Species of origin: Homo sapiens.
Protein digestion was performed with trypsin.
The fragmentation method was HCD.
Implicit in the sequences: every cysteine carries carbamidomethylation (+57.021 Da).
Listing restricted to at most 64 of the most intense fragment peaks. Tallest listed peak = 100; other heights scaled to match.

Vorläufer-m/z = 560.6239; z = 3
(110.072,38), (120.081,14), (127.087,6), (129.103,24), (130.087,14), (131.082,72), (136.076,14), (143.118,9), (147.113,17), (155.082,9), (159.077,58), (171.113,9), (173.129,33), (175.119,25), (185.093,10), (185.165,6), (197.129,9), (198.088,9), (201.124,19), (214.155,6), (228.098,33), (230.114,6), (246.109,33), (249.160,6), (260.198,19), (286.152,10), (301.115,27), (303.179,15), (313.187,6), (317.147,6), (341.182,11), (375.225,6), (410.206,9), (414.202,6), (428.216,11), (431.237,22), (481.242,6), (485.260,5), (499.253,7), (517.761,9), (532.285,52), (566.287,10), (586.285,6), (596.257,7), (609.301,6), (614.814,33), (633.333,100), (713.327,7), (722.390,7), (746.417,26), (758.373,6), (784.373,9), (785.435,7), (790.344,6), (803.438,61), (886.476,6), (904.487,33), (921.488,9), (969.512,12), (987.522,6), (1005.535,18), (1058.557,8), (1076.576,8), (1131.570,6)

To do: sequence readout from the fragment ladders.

The precursor sits at m/z 560.6239 with charge 3+, so the neutral mass is 1678.850 Da.

y series, C-terminal end first, starting from the mass of water plus a proton (19.018):
y1 175.119: +156.101 = R
y2 303.179: +128.060 = Q
y3 431.237: +128.058 = Q
y4 532.285: +101.048 = T
y5 633.333: +101.048 = T
y6 746.417: +113.084 = L/I
y7 803.438: +57.021 = G
y8 904.487: +101.049 = T
y9 1005.535: +101.048 = T
y10 1076.576: +71.041 = A
Last y ion to MH+: 603.28 = a stretch that the mass alone does not identify

b ions in order from the N-terminus, measured from a proton (1.007):
b2 159.077: +158.070 = possibly A + S, or G + T (order not shown)
b3 246.109: +87.032 = S

b 246.109 plus y 1076.576 differs from the neutral mass plus two protons by 358.18 = a stretch that the mass alone does not identify

Result: (158.070 Da)S(358.18 Da)ATTGLTTQQR, incomplete where a mass is shown. L stands for leucine or isoleucine, which have the same mass.

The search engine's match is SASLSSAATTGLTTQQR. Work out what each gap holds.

158.070 = SA (calculated 158.069)
358.18 = LSSA (calculated 358.185)
Peptide mass: 1678.849 Da (calculated).

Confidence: 99%
Fragment assignments: y5 at 633.333, a2 at 131.082, y7 at 803.438, b2 at 159.077, y4 at 532.285, internal SL-CO at 173.129, y8 at 904.487, b3 at 246.109, b3-H2O at 228.098, y6 at 746.417, y1 at 175.119, y3 at 431.237, internal SL at 201.124, y9 at 1005.535, y2 at 303.179, b4-H2O at 341.182, b5-H2O at 428.216, y2-NH3 at 286.152, internal GL-CO at 143.118, internal GL at 171.113, y10 at 1076.576, y10-H2O at 1058.557, y7-H2O at 785.435, y9-H2O at 987.522, b7-H2O at 586.285, internal TQ at 230.114, y8-H2O at 886.476, b9-H2O at 758.373, internal SSAA at 317.147